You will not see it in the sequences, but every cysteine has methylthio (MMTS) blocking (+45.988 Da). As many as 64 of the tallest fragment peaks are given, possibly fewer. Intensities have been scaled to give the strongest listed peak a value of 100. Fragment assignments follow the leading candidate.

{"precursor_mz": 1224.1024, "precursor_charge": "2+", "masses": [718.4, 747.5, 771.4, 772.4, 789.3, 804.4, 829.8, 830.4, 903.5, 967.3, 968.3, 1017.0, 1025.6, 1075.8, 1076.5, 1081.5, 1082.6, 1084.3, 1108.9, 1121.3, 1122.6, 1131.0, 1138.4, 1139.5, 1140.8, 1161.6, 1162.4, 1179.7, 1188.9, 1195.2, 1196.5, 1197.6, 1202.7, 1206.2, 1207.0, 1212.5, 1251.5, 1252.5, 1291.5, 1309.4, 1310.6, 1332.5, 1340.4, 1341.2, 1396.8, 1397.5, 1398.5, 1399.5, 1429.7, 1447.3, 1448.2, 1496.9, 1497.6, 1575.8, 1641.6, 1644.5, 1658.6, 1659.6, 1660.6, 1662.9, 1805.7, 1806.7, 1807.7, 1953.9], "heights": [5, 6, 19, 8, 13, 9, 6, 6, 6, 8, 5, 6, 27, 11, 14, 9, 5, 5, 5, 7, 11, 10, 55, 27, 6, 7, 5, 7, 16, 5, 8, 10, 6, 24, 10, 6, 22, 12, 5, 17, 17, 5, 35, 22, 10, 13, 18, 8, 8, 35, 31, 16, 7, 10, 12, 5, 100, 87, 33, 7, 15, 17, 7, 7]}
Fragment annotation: 771.4 b7-18 | 772.4 b7-18+i | 789.3 b7 | 804.4 y8 | 829.8 y15(2+) | 903.5 y16(2+) | 967.3 y9 | 968.3 y9+i | 1025.6 y18(2+) | 1075.8 y19(2+) | 1081.5 y10 | 1082.6 y10+i | 1121.3 y11-17 | 1131.0 y20-18(2+) | 1138.4 y11 | 1139.5 y11+i | 1188.9 y21(2+) | 1196.5 b10 | 1251.5 y12 | 1252.5 y12+i | 1291.5 b11-18 | 1309.4 b11 | 1310.6 b11+i | 1398.5 y13 | 1399.5 y13+i | 1641.6 y15-17 | 1658.6 y15 | 1659.6 y15+i | 1805.7 y16 | 1806.7 y16+i
Best match: APQTPFFPYFIGNYGNSIQSAK
Assignment confidence: near certain, 99%
Next best: none found
Formula: C116H163N27O32
Theoretical neutral mass: 2446.1957 Da
Mass error: -2.2 ppm
Explained intensity: 59%
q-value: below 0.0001
Measured neutral mass: 2446.190 Da
Residues whose order the peaks leave open: P2-Q3, P5-F6, P8-Y9, G15-K22

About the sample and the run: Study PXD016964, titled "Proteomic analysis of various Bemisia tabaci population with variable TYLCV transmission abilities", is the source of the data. Taxonomy: Bemisia tabaci. For digestion, trypsin was used. Acquired on LTQ Orbitrap Velos. Fragment tolerance: 0.5 m/z.